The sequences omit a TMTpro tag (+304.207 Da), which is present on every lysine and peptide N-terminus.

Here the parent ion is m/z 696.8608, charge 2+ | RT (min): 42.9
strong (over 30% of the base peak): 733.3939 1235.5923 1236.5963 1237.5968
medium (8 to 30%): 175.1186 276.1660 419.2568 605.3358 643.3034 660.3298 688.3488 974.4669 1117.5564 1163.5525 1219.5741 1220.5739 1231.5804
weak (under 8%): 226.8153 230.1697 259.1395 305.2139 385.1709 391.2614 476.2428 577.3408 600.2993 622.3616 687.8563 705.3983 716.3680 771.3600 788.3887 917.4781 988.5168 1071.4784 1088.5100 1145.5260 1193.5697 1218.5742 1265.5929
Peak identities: y1 +R 175.1186; y2 +T 276.1660; y4 +AE 476.2428; y6 +PS 660.3298; y7 +Q 788.3887; y8 +W 974.4669; b1 +N 419.2568; b2 +W 605.3358; b3 +Q 733.3939; b5 +PS 917.4781; b6 +A 988.5168; b7 +E 1117.5564; y2-NH3 259.1395; y6-NH3 643.3034; y7-NH3 771.3600; b3-NH3 716.3680; a1 391.2614; a2 577.3408; a3 705.3983; precursor-H2O++ 687.8563; precursor-NH3++ 688.3488; int PSAE 385.1709; tag ion 305.2139
Plausible peptides:
1. NWQPSAETR | confident, 99%
PTMs: only the fixed ones; Elemental formula: C54[13C]7H94N16[15N]2O19; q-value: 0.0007; Precursor neutral mass: 1391.707 Da

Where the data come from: Enzyme used for proteolysis: trypsin. MS used: Orbitrap Fusion Lumos.